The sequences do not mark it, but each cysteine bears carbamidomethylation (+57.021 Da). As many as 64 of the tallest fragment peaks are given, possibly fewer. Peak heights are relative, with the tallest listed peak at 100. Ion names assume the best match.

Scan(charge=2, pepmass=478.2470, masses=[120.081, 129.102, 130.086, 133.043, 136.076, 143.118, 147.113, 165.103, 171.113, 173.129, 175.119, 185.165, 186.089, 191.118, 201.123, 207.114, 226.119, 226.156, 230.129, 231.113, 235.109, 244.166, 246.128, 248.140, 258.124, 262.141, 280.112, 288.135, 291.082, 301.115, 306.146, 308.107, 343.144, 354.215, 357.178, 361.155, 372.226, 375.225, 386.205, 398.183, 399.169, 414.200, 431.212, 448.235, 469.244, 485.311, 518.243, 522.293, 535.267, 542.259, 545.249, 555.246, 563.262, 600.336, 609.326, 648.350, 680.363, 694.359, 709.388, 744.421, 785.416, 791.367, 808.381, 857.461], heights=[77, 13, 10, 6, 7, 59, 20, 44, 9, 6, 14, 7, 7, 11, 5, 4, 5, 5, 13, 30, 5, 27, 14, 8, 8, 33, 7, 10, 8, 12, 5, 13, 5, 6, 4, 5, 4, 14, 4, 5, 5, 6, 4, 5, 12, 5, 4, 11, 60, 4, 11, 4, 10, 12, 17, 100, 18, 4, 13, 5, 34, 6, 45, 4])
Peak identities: y1 +K (147.113), y2 +D (262.141), y3 +I (375.225), y4 +F (522.293), y5 +S (609.326), y6 +A (680.363), b6 (694.359), y1-H2O (129.102), y1-NH3 (130.086), b2-H2O (258.124), b5-H2O (563.262), b7-H2O (791.367), a2 (248.140), prec-H2O++ (469.244), int FAS-H2O (288.135), int FAS (306.146), imm. F (120.081)
Putative IDs:
1. QFASFIDK, 0.99
Modified residues: none | Theoretical neutral mass: 954.4811 Da | Explained intensity: 29% | Cleavages seen: 6 of 7 | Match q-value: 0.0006 | Cleavage: one end was not made by the enzyme | Residues whose order the peaks leave open: Q1-F2

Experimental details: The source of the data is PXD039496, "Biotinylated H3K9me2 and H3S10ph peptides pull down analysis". The sample under study is from Mus musculus. Enzymatic digestion was performed using trypsin. Instrument for these spectra: Orbitrap Fusion Lumos. The peak lists were processed by MaxQuant, which moves fragments of known charge to their 1+ m/z.